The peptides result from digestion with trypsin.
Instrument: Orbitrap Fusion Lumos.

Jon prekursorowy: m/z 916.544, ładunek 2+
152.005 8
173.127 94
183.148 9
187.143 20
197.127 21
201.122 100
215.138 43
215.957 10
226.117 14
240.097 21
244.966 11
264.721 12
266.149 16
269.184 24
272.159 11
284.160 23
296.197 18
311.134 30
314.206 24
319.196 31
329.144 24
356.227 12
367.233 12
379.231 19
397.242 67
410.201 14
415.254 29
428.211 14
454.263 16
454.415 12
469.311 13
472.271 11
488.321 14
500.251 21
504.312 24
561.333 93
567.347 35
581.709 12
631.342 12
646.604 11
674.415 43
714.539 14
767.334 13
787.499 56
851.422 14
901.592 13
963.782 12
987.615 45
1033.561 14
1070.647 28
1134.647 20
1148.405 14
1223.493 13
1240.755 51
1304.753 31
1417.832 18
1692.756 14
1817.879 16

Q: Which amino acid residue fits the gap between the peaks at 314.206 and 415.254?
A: With a residue mass of 101.048, threonine (T) matches the gap of 101.048.

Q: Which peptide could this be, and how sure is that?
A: SIITLGLM(ox)SILIGK(cam)TAK (fairly high)

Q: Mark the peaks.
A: 173.127 a2; 187.143 internal-IT-CO; 197.127 internal-IT-H2O; 201.122 b2; 215.138 internal-IT; 272.159 internal-TLG; 296.197 b3-H2O; 314.206 b3; 319.196 y3; 356.227 internal-IGK(cam); 397.242 b4-H2O; 415.254 b4; 469.311 internal-LIGK(cam); 504.312 y4; 561.333 y5; 567.347 b6-H2O; 674.415 y6; 787.499 y7; 987.615 y9; 1070.647 y10-CH4SO; 1134.647 y10; 1240.755 y12-CH4SO; 1304.753 y12; 1417.832 y13

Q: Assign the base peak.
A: m/z 201.122, ion b2, the first 2 residues (SI), charge 1+.

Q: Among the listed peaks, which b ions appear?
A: b2, b3 and b4.

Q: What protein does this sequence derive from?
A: Phosphate acetyltransferase (Fjoh_3529, A5FE25), residues 17 to 33.

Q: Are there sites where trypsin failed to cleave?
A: No missed cleavages.